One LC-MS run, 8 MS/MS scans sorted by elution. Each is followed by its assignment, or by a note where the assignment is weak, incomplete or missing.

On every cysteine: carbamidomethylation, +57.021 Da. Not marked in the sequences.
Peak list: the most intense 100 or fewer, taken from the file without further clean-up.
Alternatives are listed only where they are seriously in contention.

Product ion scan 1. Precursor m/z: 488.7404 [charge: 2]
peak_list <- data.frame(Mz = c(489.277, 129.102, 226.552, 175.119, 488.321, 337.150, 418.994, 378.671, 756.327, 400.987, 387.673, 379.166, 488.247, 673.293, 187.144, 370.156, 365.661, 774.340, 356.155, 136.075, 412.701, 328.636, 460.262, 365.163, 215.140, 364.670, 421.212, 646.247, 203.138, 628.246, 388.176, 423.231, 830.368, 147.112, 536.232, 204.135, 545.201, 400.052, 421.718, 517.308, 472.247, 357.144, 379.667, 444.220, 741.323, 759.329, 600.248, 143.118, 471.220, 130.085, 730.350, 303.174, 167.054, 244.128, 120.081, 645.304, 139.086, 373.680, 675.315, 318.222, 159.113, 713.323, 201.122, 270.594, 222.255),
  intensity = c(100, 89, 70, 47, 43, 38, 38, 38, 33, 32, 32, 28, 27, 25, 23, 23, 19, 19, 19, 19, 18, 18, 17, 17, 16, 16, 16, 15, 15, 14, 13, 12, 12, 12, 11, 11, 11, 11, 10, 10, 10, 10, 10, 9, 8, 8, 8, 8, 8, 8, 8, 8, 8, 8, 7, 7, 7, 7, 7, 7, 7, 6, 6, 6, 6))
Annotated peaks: 203.138 y2, 244.128 b2, 536.232 b4, 673.293 b5, 337.150 b5++, 774.340 b6, 387.673 b6++, 444.220 b7++, 423.231 y4-H2O, 830.368 y7-H2O, 328.636 b5-NH3++, 756.327 b6-H2O, 378.671 b6-H2O++, 545.201 int(DYEH), 136.075 imm Y, 388.176 b6++ isotope
Peptide: KDYEHTIA
Conf.: 0.95
Other possibilities: -
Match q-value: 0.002 | Residues the ladder does not order: K1-D2, Y3-E4

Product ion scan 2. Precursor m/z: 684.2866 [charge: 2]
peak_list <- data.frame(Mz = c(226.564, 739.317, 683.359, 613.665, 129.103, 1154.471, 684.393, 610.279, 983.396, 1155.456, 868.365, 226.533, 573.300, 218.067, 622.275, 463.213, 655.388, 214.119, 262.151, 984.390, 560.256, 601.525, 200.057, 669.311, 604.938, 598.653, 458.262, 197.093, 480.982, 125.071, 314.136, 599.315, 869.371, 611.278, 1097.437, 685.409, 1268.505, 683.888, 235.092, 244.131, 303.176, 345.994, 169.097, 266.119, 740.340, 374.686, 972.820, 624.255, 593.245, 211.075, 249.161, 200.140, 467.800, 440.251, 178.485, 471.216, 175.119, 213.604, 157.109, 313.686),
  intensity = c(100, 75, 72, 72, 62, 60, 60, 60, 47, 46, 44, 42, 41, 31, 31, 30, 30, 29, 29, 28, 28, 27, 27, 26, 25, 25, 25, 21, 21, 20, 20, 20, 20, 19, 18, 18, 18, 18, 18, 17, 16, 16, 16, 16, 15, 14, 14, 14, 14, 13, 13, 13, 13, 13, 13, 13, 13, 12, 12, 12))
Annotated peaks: 303.176 y2, 463.213 y3, 610.279 y4, 739.317 y5, 868.365 y6, 983.396 y7, 1097.437 y8, 1154.471 y9, 1268.505 y10, 214.119 b2, 593.245 y4-NH3, 197.093 b2-NH3, 611.278 y4 isotope, 869.371 y6 isotope, 984.390 y7 isotope
Peptide: VNGNDEEFCRQ
Conf.: 0.99
Other possibilities: -
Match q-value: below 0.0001 | Residues the ladder does not order: R10-Q11

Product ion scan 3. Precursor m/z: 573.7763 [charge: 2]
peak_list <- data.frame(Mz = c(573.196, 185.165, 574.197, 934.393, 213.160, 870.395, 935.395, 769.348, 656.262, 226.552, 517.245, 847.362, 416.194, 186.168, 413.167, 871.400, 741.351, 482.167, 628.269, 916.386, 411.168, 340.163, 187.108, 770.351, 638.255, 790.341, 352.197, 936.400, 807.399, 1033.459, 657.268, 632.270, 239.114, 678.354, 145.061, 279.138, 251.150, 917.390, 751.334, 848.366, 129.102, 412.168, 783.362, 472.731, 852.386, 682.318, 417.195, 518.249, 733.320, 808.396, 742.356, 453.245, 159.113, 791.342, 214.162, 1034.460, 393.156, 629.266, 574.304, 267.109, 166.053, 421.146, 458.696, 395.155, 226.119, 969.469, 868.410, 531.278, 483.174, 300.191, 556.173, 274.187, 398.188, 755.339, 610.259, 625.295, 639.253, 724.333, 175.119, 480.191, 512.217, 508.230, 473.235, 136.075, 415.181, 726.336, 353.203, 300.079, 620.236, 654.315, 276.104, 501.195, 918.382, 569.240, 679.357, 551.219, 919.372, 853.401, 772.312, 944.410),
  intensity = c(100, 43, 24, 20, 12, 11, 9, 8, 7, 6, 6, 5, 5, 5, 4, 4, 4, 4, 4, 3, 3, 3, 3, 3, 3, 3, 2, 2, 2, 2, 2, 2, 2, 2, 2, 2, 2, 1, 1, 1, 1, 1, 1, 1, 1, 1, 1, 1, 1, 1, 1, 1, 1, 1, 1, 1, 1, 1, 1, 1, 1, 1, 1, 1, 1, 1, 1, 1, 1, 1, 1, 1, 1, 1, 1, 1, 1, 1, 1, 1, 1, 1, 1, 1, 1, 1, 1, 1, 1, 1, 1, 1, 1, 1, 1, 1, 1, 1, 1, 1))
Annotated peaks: 166.053 y1, 279.138 y2, 416.194 y3, 517.245 y4, 632.270 y5, 733.320 y6, 790.341 y7, 847.362 y8, 934.393 y9, 1033.459 y10, 213.160 b2, 300.191 b3, 868.410 b9, 352.197 y3-CH4SO, 398.188 y3-H2O, 453.245 y4-CH4SO, 783.362 y8-CH4SO, 415.181 y8-H2O++, 870.395 y9-CH4SO, 916.386 y9-H2O, 458.696 y9-H2O++, 969.469 y10-CH4SO, 508.230 y10-H2O++, 185.165 a2, 145.061 int(SG), 159.113 int(VS-CO), 187.108 int(VS), 239.114 int(TH), 251.150 int(HL), 186.168 a2 isotope, 214.162 b2 isotope, 353.203 y3-CH4SO isotope, 417.195 y3 isotope, 518.249 y4 isotope, 791.342 y7 isotope, 848.366 y8 isotope, 871.400 y9-CH4SO isotope, 917.390 y9-H2O isotope, 935.395 y9 isotope, 936.400 y9 2nd isotope, 1034.460 y10 isotope
Peptide: IVSGGTDTHLM[Oxidation]
Conf.: 0.99
Other possibilities: -
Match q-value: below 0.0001 | Residues the ladder does not order: none

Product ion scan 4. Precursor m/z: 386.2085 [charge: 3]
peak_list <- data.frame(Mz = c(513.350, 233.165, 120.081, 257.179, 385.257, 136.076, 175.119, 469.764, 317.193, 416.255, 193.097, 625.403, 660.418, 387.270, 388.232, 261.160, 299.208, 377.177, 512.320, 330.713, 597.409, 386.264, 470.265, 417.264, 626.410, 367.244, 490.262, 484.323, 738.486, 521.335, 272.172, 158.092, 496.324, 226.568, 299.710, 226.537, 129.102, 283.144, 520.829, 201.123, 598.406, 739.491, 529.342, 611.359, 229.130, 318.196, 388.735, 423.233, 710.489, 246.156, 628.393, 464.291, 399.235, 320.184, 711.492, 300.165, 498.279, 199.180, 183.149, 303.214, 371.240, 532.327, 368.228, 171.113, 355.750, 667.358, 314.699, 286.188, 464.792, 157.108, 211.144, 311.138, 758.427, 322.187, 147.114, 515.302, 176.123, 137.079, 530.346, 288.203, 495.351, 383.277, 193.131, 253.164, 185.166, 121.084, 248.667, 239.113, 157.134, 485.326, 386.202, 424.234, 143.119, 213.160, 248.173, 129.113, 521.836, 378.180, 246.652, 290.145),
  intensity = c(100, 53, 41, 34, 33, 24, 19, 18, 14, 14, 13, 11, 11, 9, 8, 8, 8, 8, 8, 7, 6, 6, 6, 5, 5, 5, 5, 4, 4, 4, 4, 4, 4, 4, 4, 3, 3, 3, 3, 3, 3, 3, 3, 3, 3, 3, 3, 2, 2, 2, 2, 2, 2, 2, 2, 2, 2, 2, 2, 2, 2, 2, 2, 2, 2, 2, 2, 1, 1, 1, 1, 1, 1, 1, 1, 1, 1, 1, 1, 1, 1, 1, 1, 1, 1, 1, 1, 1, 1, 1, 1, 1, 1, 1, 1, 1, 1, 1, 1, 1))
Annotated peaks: 175.119 y1, 290.145 y2, 377.177 y3, 490.262 y4, 322.187 b3, 423.233 b4, 667.358 b6, 157.108 y1-H2O, 158.092 y1-NH3, 157.134 a2, 120.081 imm F, 129.113 imm R, 121.084 imm F isotope, 176.123 y1 isotope, 378.180 y3 isotope, 424.234 b4 isotope
Peptide: AIHTPFLSDR
Conf.: 0.65
Other possibilities: -

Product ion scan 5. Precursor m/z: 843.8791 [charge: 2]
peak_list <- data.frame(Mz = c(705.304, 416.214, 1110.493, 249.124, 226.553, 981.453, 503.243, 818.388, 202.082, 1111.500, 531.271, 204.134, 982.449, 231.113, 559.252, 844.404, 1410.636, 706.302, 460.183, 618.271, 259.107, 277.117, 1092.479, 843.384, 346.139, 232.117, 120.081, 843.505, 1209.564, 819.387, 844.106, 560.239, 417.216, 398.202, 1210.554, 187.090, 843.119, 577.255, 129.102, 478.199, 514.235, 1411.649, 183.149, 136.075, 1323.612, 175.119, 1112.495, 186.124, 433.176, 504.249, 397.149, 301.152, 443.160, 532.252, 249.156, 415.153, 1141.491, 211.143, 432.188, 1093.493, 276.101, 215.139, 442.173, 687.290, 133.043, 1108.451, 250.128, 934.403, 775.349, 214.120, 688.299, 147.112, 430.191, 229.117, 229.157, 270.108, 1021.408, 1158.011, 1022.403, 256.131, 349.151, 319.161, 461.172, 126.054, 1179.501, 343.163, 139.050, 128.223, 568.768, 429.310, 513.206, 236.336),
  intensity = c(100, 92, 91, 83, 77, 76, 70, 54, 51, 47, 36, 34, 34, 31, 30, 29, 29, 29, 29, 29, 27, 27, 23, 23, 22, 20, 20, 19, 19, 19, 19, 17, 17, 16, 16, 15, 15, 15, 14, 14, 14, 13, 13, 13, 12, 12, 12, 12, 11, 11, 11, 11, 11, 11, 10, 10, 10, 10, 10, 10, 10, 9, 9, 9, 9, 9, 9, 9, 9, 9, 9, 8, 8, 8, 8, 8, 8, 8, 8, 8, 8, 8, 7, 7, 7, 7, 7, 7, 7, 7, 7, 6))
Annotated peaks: 147.112 y1, 204.134 y2, 319.161 y3, 416.214 y4, 503.243 y5, 618.271 y6, 705.304 y7, 818.388 y8, 981.453 y9, 1110.493 y10, 1209.564 y11, 1323.612 y12, 1410.636 y13, 277.117 b2, 478.199 b4, 577.255 b5, 129.102 y1-H2O, 186.124 y2-H2O, 301.152 y3-H2O, 398.202 y4-H2O, 687.290 y7-H2O, 1092.479 y10-H2O, 259.107 b2-H2O, 346.139 b3-H2O, 460.183 b4-H2O, 461.172 b4-NH3, 559.252 b5-H2O, 560.239 b5-NH3, 249.124 a2, 202.082 int(SN), 214.120 int(NV), 229.117 int(VE), 270.108 int(PDG), 343.163 int(NVE), 349.151 int(FSN), 430.191 int(SNVE), 120.081 imm F, 136.075 imm Y, 250.128 a2 isotope, 417.216 y4 isotope, 504.249 y5 isotope, 706.302 y7 isotope, 819.387 y8 isotope, 982.449 y9 isotope, 1111.500 y10 isotope, 1112.495 y10 2nd isotope, 1411.649 y13 isotope
Peptide: EFSNVEYISDSPDGK
Conf.: 0.99
Other possibilities: -
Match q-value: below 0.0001 | Residues the ladder does not order: E1-F2

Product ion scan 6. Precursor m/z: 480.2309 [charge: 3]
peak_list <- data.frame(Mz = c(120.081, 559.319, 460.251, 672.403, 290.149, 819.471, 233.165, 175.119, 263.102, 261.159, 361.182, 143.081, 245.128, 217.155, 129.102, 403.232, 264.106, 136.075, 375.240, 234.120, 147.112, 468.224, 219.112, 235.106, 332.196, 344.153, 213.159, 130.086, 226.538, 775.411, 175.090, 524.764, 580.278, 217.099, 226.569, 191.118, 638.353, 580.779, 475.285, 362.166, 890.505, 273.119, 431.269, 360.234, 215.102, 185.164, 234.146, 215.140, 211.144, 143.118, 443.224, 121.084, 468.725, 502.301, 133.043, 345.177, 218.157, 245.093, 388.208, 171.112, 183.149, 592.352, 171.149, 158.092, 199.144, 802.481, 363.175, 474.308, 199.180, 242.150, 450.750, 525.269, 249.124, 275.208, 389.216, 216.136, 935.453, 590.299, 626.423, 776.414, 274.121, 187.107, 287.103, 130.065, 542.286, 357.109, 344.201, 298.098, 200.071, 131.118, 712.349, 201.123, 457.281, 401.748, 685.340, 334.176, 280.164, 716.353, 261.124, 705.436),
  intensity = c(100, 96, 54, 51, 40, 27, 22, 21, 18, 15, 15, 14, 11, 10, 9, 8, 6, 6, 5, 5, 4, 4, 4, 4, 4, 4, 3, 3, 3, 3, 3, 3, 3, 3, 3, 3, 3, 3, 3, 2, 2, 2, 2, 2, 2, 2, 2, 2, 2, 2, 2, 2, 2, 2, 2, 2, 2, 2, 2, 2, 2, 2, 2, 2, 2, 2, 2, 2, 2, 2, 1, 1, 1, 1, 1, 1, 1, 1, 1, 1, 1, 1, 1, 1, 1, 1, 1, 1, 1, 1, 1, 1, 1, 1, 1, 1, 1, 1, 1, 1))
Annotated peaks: 147.112 y1, 234.146 y2, 475.285 y4, 638.353 y5, 775.411 y6, 388.208 y6++, 935.453 y7, 468.224 y7++, 524.764 y8++, 129.102 y1-H2O, 130.086 y1-NH3, 216.136 y2-H2O, 345.177 y3-NH3, 457.281 y4-H2O, 580.278 y9-H2O++, 245.093 b2-NH3, 234.120 a2, 120.081 imm F, 133.043 imm C(cam), 136.075 imm Y, 121.084 imm F isotope, 468.725 y7++ isotope, 525.269 y8++ isotope, 580.779 y9-H2O++ isotope, 776.414 y6 isotope
Peptide: NFELCHYLQSK
Conf.: 0.95
Other possibilities: -
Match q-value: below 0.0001 | Residues the ladder does not order: N1-E3, L8-Q9

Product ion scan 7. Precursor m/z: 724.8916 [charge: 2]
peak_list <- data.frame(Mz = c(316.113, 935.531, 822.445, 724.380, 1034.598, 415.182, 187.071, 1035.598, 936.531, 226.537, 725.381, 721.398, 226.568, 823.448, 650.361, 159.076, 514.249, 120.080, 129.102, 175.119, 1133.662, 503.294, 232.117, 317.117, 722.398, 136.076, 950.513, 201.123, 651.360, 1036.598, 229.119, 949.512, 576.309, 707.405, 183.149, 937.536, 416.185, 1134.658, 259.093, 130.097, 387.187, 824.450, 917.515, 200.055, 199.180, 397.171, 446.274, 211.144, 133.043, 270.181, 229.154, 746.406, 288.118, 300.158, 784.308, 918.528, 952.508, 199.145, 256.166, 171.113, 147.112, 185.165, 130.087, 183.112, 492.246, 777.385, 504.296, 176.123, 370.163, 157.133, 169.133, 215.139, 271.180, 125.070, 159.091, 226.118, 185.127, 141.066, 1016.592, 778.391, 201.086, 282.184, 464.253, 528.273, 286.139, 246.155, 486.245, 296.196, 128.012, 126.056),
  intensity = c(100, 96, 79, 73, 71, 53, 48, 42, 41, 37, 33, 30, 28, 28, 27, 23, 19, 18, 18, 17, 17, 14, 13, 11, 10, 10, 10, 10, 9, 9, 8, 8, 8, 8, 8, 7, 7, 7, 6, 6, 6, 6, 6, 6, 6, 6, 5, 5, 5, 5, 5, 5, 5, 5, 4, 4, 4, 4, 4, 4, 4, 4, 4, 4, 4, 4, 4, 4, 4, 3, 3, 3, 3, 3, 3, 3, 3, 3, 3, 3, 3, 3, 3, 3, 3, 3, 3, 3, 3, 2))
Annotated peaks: 175.119 y1, 246.155 y2, 446.274 y4, 503.294 y5, 650.361 y6, 721.398 y7, 822.445 y8, 935.531 y9, 1034.598 y10, 1133.662 y11, 187.071 b2, 316.113 b3, 415.182 b4, 514.249 b5, 917.515 y9-H2O, 1016.592 y10-H2O, 397.171 b4-H2O, 159.076 a2, 288.118 a3, 387.187 a4, 171.113 int(VA), 183.112 int(TV-H2O), 199.145 int(VV), 201.086 int(AE), 201.123 int(TV), 215.139 int(IT), 229.119 int(EV), 120.080 imm F, 176.123 y1 isotope, 317.117 b3 isotope, 416.185 b4 isotope, 504.296 y5 isotope, 651.360 y6 isotope, 722.398 y7 isotope, 823.448 y8 isotope, 824.450 y8 2nd isotope, 936.531 y9 isotope, 937.536 y9 2nd isotope, 1035.598 y10 isotope, 1036.598 y10 2nd isotope, 1134.658 y11 isotope
Peptide: DAEVVITAFGTVAR
Conf.: 0.99
Other possibilities: -
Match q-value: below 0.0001 | Residues the ladder does not order: D1-A2, T11-V12

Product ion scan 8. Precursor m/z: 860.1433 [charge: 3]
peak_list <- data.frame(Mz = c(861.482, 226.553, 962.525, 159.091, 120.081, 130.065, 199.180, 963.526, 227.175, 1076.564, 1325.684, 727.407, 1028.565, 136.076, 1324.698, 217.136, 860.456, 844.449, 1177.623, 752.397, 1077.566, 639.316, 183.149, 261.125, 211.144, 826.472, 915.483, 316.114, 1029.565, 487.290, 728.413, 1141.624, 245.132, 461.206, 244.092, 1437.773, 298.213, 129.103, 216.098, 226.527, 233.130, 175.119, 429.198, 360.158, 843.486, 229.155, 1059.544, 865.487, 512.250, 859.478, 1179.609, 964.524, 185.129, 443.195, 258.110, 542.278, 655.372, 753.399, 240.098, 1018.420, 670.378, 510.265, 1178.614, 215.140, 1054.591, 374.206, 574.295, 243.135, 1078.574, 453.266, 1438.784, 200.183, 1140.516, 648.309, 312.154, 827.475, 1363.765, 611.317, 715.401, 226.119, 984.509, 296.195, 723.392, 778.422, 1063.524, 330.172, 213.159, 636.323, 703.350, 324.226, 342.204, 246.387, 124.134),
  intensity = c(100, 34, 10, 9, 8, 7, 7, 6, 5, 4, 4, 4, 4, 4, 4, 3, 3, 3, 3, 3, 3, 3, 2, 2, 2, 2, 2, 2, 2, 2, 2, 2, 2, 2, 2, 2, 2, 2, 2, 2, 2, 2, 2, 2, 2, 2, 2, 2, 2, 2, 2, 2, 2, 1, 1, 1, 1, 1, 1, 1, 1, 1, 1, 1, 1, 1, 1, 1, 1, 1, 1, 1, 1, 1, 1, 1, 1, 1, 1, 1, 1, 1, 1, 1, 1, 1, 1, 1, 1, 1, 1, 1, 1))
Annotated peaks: 510.265 y4, 639.316 y5, 752.397 y6, 865.487 y7, 962.525 y8, 1076.564 y9, 1177.623 y10, 1324.698 y11, 1437.773 y12, 227.175 b2, 298.213 b3, 542.278 b5, 655.372 b6, 915.483 b8, 1028.565 b9, 1059.544 y9-NH3, 199.180 a2, 316.114 int(AED), 324.226 int(PLI), 374.206 int(LPY), 429.198 int(LAED), 487.290 int(LPYI), 120.081 imm F, 136.076 imm Y, 200.183 a2 isotope, 753.399 y6 isotope, 963.526 y8 isotope, 964.524 y8 2nd isotope, 1029.565 b9 isotope, 1077.566 y9 isotope, 1078.574 y9 2nd isotope, 1438.784 y12 isotope
Peptide: ILAEDLPYIILFTNPLIEAYRT
Conf.: 0.99
Other possibilities: -
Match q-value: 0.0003 | Residues the ladder does not order: E4-D5, P7-Y8, A19-T22

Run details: Organism: Fervidobacterium pennivorans DSM 9078. Conditions of this sample: strain: DSM 9078; genome: CP003260. Digestion of the proteins employed trypsin. MS instrument: Orbitrap Exploris 480.